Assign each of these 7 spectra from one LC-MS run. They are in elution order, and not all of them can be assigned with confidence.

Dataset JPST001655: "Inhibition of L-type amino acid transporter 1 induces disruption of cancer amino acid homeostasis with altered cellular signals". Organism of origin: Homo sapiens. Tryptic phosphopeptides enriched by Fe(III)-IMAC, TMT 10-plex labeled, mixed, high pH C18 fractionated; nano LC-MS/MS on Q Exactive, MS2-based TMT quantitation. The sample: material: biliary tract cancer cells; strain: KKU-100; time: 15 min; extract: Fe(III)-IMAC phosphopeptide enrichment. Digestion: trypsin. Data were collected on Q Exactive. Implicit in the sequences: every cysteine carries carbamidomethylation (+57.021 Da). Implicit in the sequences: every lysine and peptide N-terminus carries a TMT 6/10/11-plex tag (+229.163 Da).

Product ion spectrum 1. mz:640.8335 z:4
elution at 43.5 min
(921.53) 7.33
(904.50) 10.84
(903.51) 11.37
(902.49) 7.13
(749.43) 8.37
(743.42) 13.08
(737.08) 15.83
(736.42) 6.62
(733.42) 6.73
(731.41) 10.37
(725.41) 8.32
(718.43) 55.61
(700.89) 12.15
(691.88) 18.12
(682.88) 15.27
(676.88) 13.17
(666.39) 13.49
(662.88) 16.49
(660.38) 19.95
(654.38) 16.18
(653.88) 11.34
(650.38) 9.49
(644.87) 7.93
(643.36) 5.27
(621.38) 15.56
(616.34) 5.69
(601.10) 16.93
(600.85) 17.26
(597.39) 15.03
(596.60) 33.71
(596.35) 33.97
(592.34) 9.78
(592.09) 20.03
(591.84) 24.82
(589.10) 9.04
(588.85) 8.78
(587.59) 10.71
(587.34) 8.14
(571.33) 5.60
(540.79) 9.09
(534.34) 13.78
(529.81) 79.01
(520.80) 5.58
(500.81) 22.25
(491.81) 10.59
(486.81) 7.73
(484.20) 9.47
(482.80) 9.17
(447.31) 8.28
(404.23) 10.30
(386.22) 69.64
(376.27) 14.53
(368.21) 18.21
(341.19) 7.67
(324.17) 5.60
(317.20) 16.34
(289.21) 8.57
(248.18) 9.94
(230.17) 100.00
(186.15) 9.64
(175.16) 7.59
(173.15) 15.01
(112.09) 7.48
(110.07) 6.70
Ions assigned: y1+ 376.27, y2+ 447.31, y3+ 534.34, y4+ 621.38, y5+ 718.43, y8++ 529.81, b1+ 317.20, b2+ 484.20, b6++ 540.79, y8-H2O++ 520.80, y9-H3PO4++ 571.33, y11-H3PO4++ 643.36, y12-H3PO4++ 691.88, b2-H3PO4+ 386.22, b6-H3PO4++ 491.81, a1+ 289.21, precursor-H3PO4++++ 616.34, int(PSR) 341.19, int(PAAK) 597.39, R-NH3 immonium 112.09, intact tag 230.17
Suggested sequence: SS(ph)PAAKPGST(ph)PSRPSSAK [low]; or SS(ph)PAAKPGSTPS(ph)RPSSAK [very low]
Observed mass: 2559.305 Da

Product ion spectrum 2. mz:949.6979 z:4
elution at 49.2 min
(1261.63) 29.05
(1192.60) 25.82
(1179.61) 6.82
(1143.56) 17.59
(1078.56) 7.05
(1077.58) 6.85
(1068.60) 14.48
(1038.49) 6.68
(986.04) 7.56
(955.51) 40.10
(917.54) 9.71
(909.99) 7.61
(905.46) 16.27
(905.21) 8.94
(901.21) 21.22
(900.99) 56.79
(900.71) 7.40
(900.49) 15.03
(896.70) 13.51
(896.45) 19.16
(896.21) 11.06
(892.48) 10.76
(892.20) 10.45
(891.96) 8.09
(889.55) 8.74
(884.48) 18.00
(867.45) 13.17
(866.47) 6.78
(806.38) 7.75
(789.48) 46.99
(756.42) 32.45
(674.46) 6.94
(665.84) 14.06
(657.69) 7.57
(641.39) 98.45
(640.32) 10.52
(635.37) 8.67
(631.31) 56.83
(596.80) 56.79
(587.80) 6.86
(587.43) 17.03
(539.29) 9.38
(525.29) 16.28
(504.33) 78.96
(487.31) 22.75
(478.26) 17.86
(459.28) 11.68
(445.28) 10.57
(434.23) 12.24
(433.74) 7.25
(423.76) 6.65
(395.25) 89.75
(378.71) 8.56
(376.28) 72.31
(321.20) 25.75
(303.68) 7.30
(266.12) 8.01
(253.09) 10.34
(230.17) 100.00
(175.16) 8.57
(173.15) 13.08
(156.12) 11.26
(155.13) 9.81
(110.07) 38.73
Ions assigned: y1+ 376.28, y2+ 504.33, y3+ 641.39, y3++ 321.20, y4+ 756.42, y4++ 378.71, y5+ 884.48, y6+ 955.51, y6++ 478.26, y7+ 1068.60, y13++ 986.04, y13+++ 657.69, b1+ 587.43, b2+ 674.46, b3+ 789.48, b3++ 395.25, b4++ 423.76, b5+ 917.54, b5++ 459.28, b6+ 1077.58, b6++ 539.29, b7+ 1192.60, b7++ 596.80, y2-NH3+ 487.31, y5-H2O+ 866.47, y5-NH3+ 867.45, y5-H2O++ 433.74, y5-NH3++ 434.23, b7-H2O++ 587.80, b8-H3PO4+ 1261.63, b8-H3PO4++ 631.31, a5+ 889.55, int(DH) 253.09, int(HQ) 266.12, H immonium 110.07, intact tag 230.17
Suggested sequence: KSDGACDS(ph)PSS(ph)DKENSSQIAQDHQK [low]; or KSDGACDS(ph)PS(ph)SDKENSSQIAQDHQK [very low]; or KSDGACDS(ph)PSSDKENSS(ph)QIAQDHQK [very low]; or KSDGACDS(ph)PSSDKENS(ph)SQIAQDHQK [very low]
Observed mass: 3794.762 Da

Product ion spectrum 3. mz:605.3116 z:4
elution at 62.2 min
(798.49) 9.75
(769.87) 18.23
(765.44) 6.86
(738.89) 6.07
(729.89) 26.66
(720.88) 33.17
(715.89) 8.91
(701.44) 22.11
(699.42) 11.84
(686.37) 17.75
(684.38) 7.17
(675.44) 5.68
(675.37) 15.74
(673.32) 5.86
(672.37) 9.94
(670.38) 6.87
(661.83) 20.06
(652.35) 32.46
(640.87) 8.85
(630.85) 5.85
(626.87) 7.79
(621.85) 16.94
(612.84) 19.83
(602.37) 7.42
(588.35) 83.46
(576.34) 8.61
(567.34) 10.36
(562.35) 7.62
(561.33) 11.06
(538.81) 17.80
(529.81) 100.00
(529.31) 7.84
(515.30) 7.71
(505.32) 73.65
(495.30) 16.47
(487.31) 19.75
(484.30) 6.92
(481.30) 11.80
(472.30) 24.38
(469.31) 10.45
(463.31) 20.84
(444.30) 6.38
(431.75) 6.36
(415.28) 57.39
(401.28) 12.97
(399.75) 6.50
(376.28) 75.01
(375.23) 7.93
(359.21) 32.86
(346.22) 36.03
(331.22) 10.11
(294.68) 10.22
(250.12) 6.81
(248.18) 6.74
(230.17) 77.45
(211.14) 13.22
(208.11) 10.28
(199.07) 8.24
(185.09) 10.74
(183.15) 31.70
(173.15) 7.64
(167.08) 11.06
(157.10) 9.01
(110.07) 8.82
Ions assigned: y1+ 376.28, y2+ 505.32, y3+ 652.35, y4+ 765.44, y5++ 431.75, b1+ 359.21, b2+ 472.30, b3++ 415.28, b4++ 495.30, y2-H2O+ 487.31, y3-CH4SO+ 588.35, y4-CH4SO+ 701.44, y5-CH4SO+ 798.49, y5-CH4SO++ 399.75, b5-H3PO4++ 529.81, b7-H3PO4++ 621.85, b7-H2O++ 661.83, b8-H3PO4++ 686.37, b9-H3PO4++ 729.89, b9-H2O++ 769.87, a1+ 331.22, a2+ 444.30, int(PS-CO) 157.10, int(PS-H2O) 167.08, int(PL-CO) 183.15, int(PS) 185.09, int(PL) 211.14, intact tag 230.17
Suggested sequence: EIKCS(ph)PSESPLM(ox)EK [low]; or EIKCSPS(ph)ESPLM(ox)EK [very low]; or EIKCSPSES(ph)PLM(ox)EK [very low]
Observed mass: 2417.217 Da

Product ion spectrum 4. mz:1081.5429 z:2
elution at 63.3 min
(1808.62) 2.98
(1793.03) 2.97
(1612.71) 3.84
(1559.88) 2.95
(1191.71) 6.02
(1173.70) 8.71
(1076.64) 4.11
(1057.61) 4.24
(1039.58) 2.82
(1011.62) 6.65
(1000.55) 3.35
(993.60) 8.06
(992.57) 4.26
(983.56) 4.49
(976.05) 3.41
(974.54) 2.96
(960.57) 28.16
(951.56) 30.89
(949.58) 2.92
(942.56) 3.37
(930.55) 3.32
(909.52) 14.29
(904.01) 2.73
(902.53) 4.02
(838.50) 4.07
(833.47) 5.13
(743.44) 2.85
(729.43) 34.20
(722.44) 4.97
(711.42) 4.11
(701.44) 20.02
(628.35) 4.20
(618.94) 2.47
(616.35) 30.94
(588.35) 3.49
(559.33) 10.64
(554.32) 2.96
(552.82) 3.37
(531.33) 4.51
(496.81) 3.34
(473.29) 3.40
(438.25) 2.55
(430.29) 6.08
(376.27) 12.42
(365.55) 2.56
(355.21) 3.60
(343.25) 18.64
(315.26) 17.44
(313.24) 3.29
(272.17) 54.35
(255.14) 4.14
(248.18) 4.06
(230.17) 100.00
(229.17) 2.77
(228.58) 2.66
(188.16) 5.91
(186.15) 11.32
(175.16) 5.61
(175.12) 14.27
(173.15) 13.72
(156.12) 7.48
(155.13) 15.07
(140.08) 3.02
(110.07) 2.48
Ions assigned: y1+ 175.12, y2+ 272.17, b1+ 343.25, b2+ 430.29, b3+ 559.33, b4+ 616.35, b5+ 729.43, y2-NH3+ 255.14, y3-H3PO4+ 355.21, y7-H3PO4+ 1057.61, b5-H2O+ 711.42, b7-H3PO4+ 909.52, a1+ 315.26, a3+ 531.33, a4+ 588.35, a5+ 701.44, intact tag 230.17
Suggested sequence: ISEGLPT(ph)PTKM(ox)T(ph)PR [fairly high]
Precursor error: +2.4 ppm
Cleavages seen: 7 of 13
Observed mass: 2161.071 Da

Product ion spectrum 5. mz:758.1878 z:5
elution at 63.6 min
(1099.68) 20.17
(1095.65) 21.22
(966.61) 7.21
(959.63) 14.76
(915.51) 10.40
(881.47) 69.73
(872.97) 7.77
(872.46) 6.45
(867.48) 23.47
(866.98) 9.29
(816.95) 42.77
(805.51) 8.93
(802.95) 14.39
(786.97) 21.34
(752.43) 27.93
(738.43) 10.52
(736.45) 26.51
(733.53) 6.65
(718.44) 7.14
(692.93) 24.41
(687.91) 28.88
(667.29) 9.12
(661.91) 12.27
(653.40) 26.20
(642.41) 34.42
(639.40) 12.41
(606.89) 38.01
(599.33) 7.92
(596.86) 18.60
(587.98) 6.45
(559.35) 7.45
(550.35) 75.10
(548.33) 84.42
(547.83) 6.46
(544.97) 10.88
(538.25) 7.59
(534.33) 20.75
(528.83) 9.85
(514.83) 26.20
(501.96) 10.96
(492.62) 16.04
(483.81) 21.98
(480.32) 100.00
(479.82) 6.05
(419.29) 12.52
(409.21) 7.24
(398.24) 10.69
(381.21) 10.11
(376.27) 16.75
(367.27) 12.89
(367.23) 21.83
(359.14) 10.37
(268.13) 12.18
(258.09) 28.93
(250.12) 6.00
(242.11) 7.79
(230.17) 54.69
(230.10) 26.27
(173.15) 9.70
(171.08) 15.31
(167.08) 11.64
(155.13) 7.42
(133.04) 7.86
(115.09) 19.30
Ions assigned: y1+ 376.27, y2+ 733.53, y2++ 367.27, y4+ 959.63, y6++ 599.33, b1+ 367.23, b2+ 480.32, b3++ 419.29, b4+ 966.61, b4++ 483.81, b5+ 1095.65, b5++ 548.33, b6++ 596.86, b6+++ 398.24, b7++ 653.40, y5-H3PO4++ 514.83, y6-H3PO4+ 1099.68, y6-H3PO4++ 550.35, y7-H3PO4++ 606.89, y8-H3PO4++ 642.41, y9-H3PO4++ 692.93, y10-H3PO4++ 736.45, y11-H3PO4++ 786.97, y12-H3PO4++ 866.98, y13-H3PO4++ 915.51, b8-H3PO4++ 687.91, b9-H3PO4++ 752.43, b10-H3PO4++ 816.95, b11-H3PO4++ 881.47, int(PC-CO) 230.10, int(PC) 258.09, int(PCT) 359.14, C(cam) immonium 133.04, intact tag 230.17
Suggested sequence: HIKEEPLS(ph)EEEPCTSTAIAS(ph)PEKK [high]
Precursor error: +0.4 ppm
Cleavages seen: 11 of 23
Observed mass: 3785.903 Da

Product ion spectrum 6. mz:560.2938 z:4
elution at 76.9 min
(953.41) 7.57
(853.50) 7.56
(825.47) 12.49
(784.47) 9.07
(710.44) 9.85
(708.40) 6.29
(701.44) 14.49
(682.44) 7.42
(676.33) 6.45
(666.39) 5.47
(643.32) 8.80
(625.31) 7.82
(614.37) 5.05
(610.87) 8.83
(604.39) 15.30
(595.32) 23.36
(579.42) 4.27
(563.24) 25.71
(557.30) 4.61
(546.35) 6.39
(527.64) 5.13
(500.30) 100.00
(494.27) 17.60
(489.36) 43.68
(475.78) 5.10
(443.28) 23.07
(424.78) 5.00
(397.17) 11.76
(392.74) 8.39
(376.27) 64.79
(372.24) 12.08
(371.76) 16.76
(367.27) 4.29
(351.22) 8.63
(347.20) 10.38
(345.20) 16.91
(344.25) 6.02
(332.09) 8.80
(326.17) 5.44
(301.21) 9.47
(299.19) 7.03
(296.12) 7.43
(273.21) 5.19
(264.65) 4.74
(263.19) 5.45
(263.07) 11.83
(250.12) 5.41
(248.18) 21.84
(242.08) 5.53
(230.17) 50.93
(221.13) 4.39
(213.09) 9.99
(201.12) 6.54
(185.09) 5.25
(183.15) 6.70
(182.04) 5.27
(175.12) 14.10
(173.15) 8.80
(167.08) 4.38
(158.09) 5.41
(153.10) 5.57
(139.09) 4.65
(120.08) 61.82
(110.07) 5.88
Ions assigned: y1+ 376.27, y2+ 489.36, y3+ 604.39, y4+ 701.44, y4++ 351.22, b1+ 301.21, b2+ 372.24, b3+ 443.28, b4+ 500.30, b6+ 710.44, b7+ 825.47, y5-H3PO4+ 784.47, y5-H3PO4++ 392.74, y9-NH3++ 625.31, a1+ 273.21, a2+ 344.25, a6+ 682.44, int(PS-H2O) 167.08, int(PS) 185.09, int(SL) 201.12, int(PD) 213.09, int(DM(ox)) 263.07, int(PLD) 326.17, intact tag 230.17
Suggested sequence: AAAGPLDM(ox)SLPST(ph)PDIK [fairly high]
Precursor error: +1.8 ppm
Cleavages seen: 10 of 16
Observed mass: 2237.146 Da

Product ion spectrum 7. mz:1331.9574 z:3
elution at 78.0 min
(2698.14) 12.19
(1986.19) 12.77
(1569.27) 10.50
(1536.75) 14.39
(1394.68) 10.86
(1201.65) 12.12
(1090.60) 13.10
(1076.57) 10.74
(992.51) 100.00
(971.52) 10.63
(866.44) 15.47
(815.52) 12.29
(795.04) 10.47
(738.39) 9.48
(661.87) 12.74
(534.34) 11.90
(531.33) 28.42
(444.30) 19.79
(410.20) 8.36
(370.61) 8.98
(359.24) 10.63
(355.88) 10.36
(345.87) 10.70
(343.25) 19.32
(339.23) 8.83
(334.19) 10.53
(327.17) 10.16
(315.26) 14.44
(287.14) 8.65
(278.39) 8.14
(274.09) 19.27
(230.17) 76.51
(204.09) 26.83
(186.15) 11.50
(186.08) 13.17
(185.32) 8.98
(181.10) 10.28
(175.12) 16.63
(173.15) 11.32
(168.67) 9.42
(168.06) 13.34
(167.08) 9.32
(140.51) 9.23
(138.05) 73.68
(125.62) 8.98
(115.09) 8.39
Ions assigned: y1+ 175.12, y7+ 866.44, y9+ 1076.57, y13+ 1536.75, y17++ 992.51, b1+ 343.25, b2+ 444.30, b3+ 531.33, a1+ 315.26, int(PTQ) 327.17, intact tag 230.17
Suggested sequence: ITSVS(ph)TGNLCTEEQT(ph)PPPRPEAYPIPTQTYTR [low]; or ITSVST(ph)GNLCTEEQT(ph)PPPRPEAYPIPTQTYTR [very low]; or ITSVS(ph)TGNLCT(ph)EEQTPPPRPEAYPIPTQTYTR [very low]
Observed mass: 3992.850 Da